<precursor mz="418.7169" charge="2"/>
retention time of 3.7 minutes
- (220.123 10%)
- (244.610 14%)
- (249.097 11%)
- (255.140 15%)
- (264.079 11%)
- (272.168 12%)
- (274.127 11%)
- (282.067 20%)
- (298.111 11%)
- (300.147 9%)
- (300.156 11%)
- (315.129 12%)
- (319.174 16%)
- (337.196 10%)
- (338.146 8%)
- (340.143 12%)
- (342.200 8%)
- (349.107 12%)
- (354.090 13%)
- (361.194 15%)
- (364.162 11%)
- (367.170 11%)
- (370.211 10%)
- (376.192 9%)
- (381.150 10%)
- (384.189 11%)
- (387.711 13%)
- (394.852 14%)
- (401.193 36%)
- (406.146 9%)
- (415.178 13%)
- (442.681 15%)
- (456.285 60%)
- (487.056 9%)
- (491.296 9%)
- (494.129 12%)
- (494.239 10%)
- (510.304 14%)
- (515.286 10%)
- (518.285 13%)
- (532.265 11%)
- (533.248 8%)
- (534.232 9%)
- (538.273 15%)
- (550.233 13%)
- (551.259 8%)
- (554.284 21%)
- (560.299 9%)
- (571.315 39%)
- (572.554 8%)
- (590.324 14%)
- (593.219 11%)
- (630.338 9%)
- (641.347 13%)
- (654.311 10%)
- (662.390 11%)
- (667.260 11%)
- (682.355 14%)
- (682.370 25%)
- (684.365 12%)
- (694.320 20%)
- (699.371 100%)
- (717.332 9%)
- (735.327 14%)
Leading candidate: HQDALPR (0.95)
Molecular formula: C35H57N13O11
Monoisotopic mass: 835.4300 Da
Neutral mass: 835.419 Da
Residues the ladder does not order: A4-L5, P6-R7
Ions assigned:
  249.097 b2-NH3
  255.140 y2-NH3
  272.168 y2
  274.127 b5-H2O++
  315.129 int QDA
  381.150 b3
  456.285 y4
  554.284 y5-NH3
  571.315 y5
  682.355 y6-NH3
  699.371 y6

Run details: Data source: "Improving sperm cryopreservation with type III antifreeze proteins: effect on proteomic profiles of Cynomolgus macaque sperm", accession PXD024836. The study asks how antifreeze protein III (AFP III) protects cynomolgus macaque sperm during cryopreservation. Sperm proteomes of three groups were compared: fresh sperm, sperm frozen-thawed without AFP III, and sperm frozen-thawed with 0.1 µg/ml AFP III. Experimental condition: organism: Macaca fascicularis; material: sperm. Digestion was done with trypsin. Note that the instrument was timsTOF Pro.